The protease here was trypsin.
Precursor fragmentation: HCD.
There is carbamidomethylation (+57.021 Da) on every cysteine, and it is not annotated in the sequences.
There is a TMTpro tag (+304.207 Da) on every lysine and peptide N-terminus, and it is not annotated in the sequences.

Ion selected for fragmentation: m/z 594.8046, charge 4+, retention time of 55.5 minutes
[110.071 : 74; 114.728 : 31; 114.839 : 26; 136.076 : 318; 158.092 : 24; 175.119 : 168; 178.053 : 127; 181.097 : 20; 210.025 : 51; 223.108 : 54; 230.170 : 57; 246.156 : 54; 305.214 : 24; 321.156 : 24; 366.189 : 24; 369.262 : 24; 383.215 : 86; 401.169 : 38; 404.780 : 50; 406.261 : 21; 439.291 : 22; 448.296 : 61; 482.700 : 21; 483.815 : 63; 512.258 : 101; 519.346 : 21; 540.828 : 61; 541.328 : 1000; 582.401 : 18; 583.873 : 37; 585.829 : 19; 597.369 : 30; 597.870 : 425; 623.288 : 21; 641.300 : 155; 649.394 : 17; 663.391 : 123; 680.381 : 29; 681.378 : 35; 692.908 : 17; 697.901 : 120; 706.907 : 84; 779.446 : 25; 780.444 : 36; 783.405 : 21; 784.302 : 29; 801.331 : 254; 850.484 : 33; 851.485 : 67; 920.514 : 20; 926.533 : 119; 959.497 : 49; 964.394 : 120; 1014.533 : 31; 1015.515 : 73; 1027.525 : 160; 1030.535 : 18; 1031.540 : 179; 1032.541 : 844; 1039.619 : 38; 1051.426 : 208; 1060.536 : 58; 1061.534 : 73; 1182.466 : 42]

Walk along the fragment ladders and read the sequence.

In neutral form, the 4+ precursor at m/z 594.8046 has a mass of 2375.189 Da.

For the y series, read from the C-terminus and start from water plus a proton (19.018):
y1 175.119: +156.101 = R
y2 246.156: +71.037 = A
y3 383.215: +137.059 = H
y4 512.258: +129.043 = E
y5 641.300: +129.042 = E
y6 801.331: +160.031 = C(+57.02)
y7 964.394: +163.063 = Y
y8 1051.426: +87.032 = S
y9 1182.466: +131.040 = M
From the last y ion up to MH+: 1193.73 = an unassigned stretch

Sequence with mass gaps: <1193.73>MSYCEEHAR.

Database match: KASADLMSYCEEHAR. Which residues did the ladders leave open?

(+304.21)-K(+304.21)ASADL weighs 1193.727, for the gap of 1193.73.
The peptide's calculated mass is 2375.186 Da.

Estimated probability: 99%
Peaks accounted for: 541.328 -> b5^2, 597.870 -> b6^2, 136.076 -> imm(Y), 801.331 -> y6, 1051.426 -> y8, 175.119 -> y1, 641.300 -> y5, 663.391 -> b7^2, 964.394 -> y7, 697.901 -> b8-18^2, 512.258 -> y4, 383.215 -> y3, 706.907 -> b8^2, 110.071 -> imm(H), 483.815 -> b4^2, 448.296 -> b3^2, 246.156 -> y2, 404.780 -> b2^2, 1182.466 -> y9, 401.169 -> y6^2, 784.302 -> y6-17, 369.262 -> b1^2, 321.156 -> y5^2, 366.189 -> y3-17, 305.214 -> intact tag, 158.092 -> y1-17, 439.291 -> b3-18^2, 482.700 -> y7^2, 623.288 -> y5-18